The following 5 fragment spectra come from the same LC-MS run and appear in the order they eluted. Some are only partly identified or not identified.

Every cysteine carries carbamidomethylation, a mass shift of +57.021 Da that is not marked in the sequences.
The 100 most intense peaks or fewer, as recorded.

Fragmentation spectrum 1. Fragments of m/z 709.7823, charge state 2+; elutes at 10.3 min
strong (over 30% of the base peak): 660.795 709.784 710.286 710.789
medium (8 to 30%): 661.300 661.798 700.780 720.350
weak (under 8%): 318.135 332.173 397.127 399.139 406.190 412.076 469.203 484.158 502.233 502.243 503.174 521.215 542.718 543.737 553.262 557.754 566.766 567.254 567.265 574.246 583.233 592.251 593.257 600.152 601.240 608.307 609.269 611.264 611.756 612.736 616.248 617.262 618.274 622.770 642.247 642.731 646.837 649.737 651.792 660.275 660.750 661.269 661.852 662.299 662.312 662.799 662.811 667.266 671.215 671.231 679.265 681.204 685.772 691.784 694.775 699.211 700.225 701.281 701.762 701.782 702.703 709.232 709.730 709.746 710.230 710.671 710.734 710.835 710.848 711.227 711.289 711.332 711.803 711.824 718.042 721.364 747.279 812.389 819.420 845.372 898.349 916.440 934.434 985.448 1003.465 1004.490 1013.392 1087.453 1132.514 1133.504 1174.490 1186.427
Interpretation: STES(ph)DVKADGDSK, probability 90% or S(ph)TESDVKADGDSK, probability 5%
Fragment ions (best match): 318.135 b3, 406.190 y4, 412.076 int(ES(ph)D), 502.243 y10-H3PO4++, 521.215 y5, 542.718 y10-NH3++, 566.766 y11-H3PO4++, 567.265 y11-H3PO4++ iso1, 574.246 y6-H2O, 592.251 y6, 593.257 y6 iso1, 600.152 b5, 601.240 b6-H3PO4, 660.795 precursor-H3PO4++, 661.300 precursor-H3PO4++ iso1, 661.798 precursor-H3PO4++ iso2, 662.299 precursor-H3PO4++ iso3, 681.204 b6-H2O, 699.211 b6, 700.780 precursor-H2O++, 701.281 precursor-H2O++ iso1, 701.782 precursor-H2O++ iso2, 709.784 precursor++, 710.286 precursor++ iso1, 710.789 precursor++ iso2, 720.350 y7, 819.420 y8, 898.349 b8, 916.440 y9-H2O, 934.434 y9, 1003.465 y10-H3PO4, 1013.392 b9, 1087.453 b11-H3PO4, 1132.514 y11-H3PO4, 1174.490 b12-H3PO4

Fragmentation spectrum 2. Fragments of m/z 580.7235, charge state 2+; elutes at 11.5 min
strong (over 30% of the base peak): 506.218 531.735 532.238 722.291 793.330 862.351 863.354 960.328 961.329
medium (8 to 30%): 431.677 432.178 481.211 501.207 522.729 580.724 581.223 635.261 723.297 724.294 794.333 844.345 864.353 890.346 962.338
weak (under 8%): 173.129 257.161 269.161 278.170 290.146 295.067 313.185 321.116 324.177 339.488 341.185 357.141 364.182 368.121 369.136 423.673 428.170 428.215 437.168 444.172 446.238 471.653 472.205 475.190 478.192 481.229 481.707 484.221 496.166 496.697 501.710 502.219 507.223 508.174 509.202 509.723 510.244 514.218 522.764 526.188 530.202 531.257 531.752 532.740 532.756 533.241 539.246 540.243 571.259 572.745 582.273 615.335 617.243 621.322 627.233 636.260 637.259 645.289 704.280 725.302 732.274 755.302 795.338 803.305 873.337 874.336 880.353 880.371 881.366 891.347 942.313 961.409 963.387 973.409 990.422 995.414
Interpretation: TVS(ph)ASESEDR, probability 99%
Fragment ions: 173.129 a2, 290.146 y2, 341.185 b4-H3PO4, 368.121 b3, 428.215 b5-H3PO4, 431.677 y8-H3PO4++, 432.178 y8-H3PO4++ iso1, 481.211 y9-H3PO4++, 506.218 y4, 507.223 y4 iso1, 508.174 b5-H2O, 526.188 b5, 530.202 y9++, 531.735 precursor-H3PO4++, 532.238 precursor-H3PO4++ iso1, 532.740 precursor-H3PO4++ iso2, 533.241 precursor-H3PO4++ iso3, 580.724 precursor++, 581.223 precursor++ iso1, 617.243 y5-H2O, 635.261 y5, 636.260 y5 iso1, 637.259 y5 iso2, 704.280 y6-H2O, 722.291 y6, 723.297 y6 iso1, 724.294 y6 iso2, 725.302 y6 iso3, 793.330 y7, 794.333 y7 iso1, 795.338 y7 iso2, 862.351 y8-H3PO4, 863.354 y8-H3PO4 iso1, 864.353 y8-H3PO4 iso2, 942.313 y8-H2O, 960.328 y8, 961.329 y8 iso1, 961.409 y9-H3PO4, 962.338 y8 iso2

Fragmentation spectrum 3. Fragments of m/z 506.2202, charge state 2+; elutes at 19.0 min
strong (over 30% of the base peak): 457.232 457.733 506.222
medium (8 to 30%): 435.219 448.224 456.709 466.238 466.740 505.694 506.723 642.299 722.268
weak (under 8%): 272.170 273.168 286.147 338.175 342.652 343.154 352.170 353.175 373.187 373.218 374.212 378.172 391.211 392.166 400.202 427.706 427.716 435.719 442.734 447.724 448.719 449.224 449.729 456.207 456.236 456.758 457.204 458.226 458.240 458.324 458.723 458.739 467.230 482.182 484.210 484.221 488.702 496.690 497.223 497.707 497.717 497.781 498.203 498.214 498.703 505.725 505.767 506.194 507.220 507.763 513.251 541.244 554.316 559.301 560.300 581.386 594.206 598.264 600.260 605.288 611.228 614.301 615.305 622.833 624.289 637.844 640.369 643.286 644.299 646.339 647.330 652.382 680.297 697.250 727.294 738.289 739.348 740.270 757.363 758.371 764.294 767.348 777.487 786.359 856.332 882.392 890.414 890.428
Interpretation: RES(ph)WTPR, probability 98%
Fragment ions: 272.170 y2, 286.147 b2, 373.218 y3, 457.232 precursor-H3PO4++, 457.733 precursor-H3PO4++ iso1, 497.223 precursor-H2O++, 497.707 precursor-NH3++, 506.222 precursor++, 506.723 precursor++ iso1, 507.220 precursor++ iso2, 541.244 b4-H3PO4, 559.301 y4, 642.299 b5-H3PO4, 722.268 b5-H2O, 739.348 b6-H3PO4, 740.270 b5, 757.363 y6-H3PO4, 758.371 y6-H3PO4 iso1

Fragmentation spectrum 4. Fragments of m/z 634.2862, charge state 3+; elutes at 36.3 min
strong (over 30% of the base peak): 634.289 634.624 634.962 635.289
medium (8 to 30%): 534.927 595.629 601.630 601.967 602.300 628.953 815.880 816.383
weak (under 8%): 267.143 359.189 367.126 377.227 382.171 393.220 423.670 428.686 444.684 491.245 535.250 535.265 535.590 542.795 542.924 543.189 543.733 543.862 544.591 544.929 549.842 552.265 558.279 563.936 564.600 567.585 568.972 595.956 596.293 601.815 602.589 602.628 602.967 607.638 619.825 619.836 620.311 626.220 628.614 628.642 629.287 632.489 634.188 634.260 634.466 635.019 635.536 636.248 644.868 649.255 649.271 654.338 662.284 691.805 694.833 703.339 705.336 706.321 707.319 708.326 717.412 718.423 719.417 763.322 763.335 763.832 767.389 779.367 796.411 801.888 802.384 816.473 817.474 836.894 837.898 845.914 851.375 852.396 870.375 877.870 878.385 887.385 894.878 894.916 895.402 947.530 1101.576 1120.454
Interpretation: ISS(ph)KS(ph)PGHMVILDQTK, probability 80% or IS(ph)SKS(ph)PGHMVILDQTK, probability 20%
Fragment ions (best match): 359.189 y3-NH3, 428.686 b8-H3PO4++, 491.245 y4, 542.795 y9++, 543.189 b9++, 543.733 b10-H3PO4++, 567.585 y14+++, 601.630 precursor-H3PO4+++, 601.967 precursor-H3PO4+++ iso1, 602.300 precursor-H3PO4+++ iso2, 619.836 y11++, 628.614 precursor-NH3+++, 634.289 precursor+++, 634.624 precursor+++ iso1, 634.962 precursor+++ iso2, 649.271 b11++, 654.338 y12-H3PO4++, 662.284 b6-H3PO4, 703.339 y12++, 717.412 y6, 763.335 b13++, 763.832 b13++ iso1, 767.389 y13++, 801.888 y14-H3PO4++, 802.384 y14-H3PO4++ iso1, 816.473 y7, 817.474 y7 iso1, 877.870 b15++, 947.530 y8

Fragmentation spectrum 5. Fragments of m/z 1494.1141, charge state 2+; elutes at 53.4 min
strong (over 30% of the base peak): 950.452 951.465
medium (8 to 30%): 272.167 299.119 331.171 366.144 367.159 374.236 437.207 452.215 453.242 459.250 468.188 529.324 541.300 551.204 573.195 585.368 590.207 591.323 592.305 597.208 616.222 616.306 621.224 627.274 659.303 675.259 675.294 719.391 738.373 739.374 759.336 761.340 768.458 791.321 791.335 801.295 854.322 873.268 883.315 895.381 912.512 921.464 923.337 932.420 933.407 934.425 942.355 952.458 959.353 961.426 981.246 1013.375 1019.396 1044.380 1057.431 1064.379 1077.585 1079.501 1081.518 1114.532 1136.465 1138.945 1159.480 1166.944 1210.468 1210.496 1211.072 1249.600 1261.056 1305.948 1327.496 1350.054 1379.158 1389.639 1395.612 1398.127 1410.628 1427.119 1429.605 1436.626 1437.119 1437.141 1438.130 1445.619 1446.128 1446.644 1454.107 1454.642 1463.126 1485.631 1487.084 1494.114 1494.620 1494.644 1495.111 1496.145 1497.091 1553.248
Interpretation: EHNSM(ox)WASLSS(ph)PDAEAVEPDFSSIER, probability 80% or EHNSM(ox)WASLS(ph)SPDAEAVEPDFSSIER, probability 5%
Fragment ions (best match): 468.188 b4, 597.208 b5-H2O, 738.373 y6, 739.374 y6 iso1, 801.295 b6, 854.322 b7-H2O, 942.355 b8-NH3, 950.452 y8, 959.353 b8, 1019.396 b18++, 1079.501 y9, 1159.480 b10, 1249.600 y11, 1429.605 y25++, 1485.631 precursor-NH3++, 1494.114 precursor++, 1494.620 precursor++ iso1, 1495.111 precursor++ iso2

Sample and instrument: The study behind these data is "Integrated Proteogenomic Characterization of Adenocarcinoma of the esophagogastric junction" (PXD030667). The sample under study is from Homo sapiens. Proteins were proteolysed with trypsin. The instrument used was autoflex.